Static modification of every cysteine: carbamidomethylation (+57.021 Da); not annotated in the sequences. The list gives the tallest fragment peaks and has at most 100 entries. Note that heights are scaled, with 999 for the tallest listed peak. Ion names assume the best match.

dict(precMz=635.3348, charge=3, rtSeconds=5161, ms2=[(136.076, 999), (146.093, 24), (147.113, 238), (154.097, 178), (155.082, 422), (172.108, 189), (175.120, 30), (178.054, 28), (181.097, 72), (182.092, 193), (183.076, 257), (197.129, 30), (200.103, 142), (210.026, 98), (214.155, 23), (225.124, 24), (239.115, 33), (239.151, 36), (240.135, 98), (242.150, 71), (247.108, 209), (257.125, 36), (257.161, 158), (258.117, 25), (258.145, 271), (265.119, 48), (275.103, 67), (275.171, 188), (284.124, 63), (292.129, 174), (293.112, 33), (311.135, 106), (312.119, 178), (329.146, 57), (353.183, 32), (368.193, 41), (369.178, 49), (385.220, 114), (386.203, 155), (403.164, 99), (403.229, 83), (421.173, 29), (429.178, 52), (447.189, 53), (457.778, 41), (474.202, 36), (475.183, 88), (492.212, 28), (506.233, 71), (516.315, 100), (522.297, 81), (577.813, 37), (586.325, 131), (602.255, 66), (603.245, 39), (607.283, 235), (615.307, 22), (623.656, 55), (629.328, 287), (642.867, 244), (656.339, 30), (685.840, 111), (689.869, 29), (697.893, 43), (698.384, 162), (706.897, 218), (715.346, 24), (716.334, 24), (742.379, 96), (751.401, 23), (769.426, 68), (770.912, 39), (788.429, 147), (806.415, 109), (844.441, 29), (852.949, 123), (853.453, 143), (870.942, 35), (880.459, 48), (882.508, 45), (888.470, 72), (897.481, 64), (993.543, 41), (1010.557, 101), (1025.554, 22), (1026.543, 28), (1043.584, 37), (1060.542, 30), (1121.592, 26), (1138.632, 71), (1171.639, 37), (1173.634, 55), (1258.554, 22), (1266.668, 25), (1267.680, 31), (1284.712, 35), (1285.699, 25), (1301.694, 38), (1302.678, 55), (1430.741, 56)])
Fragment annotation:
m/z 147.11: y_1 +K
m/z 275.17: y_2 +Q
m/z 403.23: y_3 +Q
m/z 516.32: y_4 +L
m/z 457.78: y_7²⁺ +REL
m/z 1043.58: y_8 +E
m/z 522.30: y_8²⁺
m/z 1171.64: y_9 +Q
m/z 586.33: y_9²⁺
m/z 642.87: y_10²⁺ +L
m/z 706.90: y_11²⁺ +Q
m/z 788.43: y_12²⁺ +Y
m/z 852.95: y_13²⁺ +E
m/z 888.47: y_14²⁺ +A
m/z 200.10: b_2 +QA
m/z 329.15: b_3 +E
m/z 492.21: b_4 +Y
m/z 257.16: y_2-H2O
m/z 258.15: y_2-NH3
m/z 385.22: y_3-H2O
m/z 386.20: y_3-NH3
m/z 577.81: y_9-NH3²⁺
m/z 697.89: y_11-H2O²⁺
m/z 698.38: y_11-NH3²⁺
m/z 844.44: y_13-NH3²⁺
m/z 182.09: b_2-H2O
m/z 183.08: b_2-NH3
m/z 311.14: b_3-H2O
m/z 312.12: b_3-NH3
m/z 474.20: b_4-H2O
m/z 475.18: b_4-NH3
m/z 602.26: b_5-H2O
m/z 603.25: b_5-NH3
m/z 715.35: b_6-H2O
m/z 685.84: b_11-H2O²⁺
m/z 742.38: b_12-H2O²⁺
m/z 806.42: b_13-H2O²⁺
m/z 172.11: a_2
m/z 629.33: prec-H2O³⁺
m/z 214.16: internal-QL-CO
m/z 242.15: internal-QL
m/z 257.13: internal-QQ
m/z 265.12: internal-EY-CO
m/z 275.10: internal-EY-H2O
m/z 292.13: internal-YQ
m/z 293.11: internal-EY
m/z 403.16: internal-EYQ-H2O
m/z 421.17: internal-EYQ
m/z 136.08: imm Y
m/z 853.45: y_13²⁺ 13C
Assignment: QAEYQLQERELLQQK (prob. 99%)
Molecular formula: C82H134N24O28 | Monoisotopic mass: 1902.9799 Da | Precursor error: +1.4 ppm | Share of listed intensity explained: 68% | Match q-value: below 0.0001 | Organism: Leishmania tarentolae

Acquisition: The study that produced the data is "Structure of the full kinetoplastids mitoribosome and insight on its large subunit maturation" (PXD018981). The study covers Leishmania tarentolae and Trypanosoma cruzi cruzi. Protease used: trypsin. Instrument = Q Exactive; fragmentation = HCD.